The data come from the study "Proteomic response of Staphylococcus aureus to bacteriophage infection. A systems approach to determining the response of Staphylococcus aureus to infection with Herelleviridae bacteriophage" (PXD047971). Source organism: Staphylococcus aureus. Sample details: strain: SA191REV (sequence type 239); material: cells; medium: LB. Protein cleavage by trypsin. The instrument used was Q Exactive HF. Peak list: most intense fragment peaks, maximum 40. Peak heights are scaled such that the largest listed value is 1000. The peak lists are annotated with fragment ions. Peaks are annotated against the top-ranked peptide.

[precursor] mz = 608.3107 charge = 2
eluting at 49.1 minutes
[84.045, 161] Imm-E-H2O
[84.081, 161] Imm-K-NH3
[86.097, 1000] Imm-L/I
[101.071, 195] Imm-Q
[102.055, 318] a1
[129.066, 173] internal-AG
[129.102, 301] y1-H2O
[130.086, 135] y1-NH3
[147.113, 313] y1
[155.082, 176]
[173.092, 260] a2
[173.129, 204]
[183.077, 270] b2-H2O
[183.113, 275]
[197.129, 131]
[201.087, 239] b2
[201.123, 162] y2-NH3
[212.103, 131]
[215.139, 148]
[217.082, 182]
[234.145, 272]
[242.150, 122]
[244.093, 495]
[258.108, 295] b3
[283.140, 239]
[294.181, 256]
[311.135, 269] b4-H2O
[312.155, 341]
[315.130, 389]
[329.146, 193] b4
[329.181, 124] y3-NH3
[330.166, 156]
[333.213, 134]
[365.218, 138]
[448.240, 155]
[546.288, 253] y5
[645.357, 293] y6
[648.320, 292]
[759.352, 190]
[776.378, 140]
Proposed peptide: EAGAEIVAEQAK (probable, 90%)
Chemical formula: C51H86N14O20
Calculated monoisotopic mass: 1214.6143 Da
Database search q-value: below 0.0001
Protein: Alanine dehydrogenase 2 (ald2, Q931P7)
Location: 52-63
Organism: Staphylococcus aureus
Observed mass: 1214.607 Da
Residues the ladder does not order: E1-A2, E5-I6, A8-A11